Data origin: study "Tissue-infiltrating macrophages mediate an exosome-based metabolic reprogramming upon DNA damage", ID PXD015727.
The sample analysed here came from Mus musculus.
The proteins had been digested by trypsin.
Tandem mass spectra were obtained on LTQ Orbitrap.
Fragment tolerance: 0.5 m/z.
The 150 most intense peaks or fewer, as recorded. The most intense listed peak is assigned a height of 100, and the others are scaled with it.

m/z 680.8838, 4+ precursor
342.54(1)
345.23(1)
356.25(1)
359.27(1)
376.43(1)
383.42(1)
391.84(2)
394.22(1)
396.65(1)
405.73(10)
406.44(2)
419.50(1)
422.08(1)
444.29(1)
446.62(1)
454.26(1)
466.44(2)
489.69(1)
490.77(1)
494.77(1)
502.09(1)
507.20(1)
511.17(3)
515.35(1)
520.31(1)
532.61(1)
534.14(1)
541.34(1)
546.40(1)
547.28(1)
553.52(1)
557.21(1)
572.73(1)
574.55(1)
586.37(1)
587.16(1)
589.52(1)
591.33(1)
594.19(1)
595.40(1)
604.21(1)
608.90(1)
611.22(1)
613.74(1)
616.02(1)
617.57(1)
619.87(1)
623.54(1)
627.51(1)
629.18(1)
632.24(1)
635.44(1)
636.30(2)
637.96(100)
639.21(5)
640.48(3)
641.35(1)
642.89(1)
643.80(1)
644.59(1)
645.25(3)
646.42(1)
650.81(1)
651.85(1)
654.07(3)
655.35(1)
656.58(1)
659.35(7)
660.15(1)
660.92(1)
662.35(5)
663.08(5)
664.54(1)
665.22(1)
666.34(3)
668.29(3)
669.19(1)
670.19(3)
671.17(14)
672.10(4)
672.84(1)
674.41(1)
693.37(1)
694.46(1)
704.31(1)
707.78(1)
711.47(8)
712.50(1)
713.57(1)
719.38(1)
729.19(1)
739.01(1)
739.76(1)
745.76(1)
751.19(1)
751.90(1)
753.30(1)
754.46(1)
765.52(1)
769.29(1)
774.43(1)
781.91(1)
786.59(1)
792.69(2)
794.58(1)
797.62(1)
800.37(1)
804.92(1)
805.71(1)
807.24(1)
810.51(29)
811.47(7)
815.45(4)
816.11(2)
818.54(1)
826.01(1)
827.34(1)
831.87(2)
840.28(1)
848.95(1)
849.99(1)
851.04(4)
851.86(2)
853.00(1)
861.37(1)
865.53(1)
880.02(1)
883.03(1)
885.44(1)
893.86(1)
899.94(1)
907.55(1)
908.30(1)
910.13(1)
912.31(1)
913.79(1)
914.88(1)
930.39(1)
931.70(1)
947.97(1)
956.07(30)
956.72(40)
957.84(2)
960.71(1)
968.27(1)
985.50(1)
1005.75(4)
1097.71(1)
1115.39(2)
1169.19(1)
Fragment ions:
mz,ion
405.73,b8 2+
637.96,y17 3+
671.17,y18 3+
711.47,b7
712.50,b7 iso1
810.51,b8
811.47,b8 iso1
815.45,y14 2+
956.07,y17 2+
1005.75,y18 2+
Candidate peptides: {"GLKESPVVPLAESELLAEILEEARK": "strong"}
Chemical formula: C121H206N30O40
Explained intensity: 51%
Bonds covered: 3 of 24
From protein: Trans-1,2-dihydrobenzene-1,2-diol dehydrogenase (Dhdh, Q9DBB8)
Observed mass: 2719.506 Da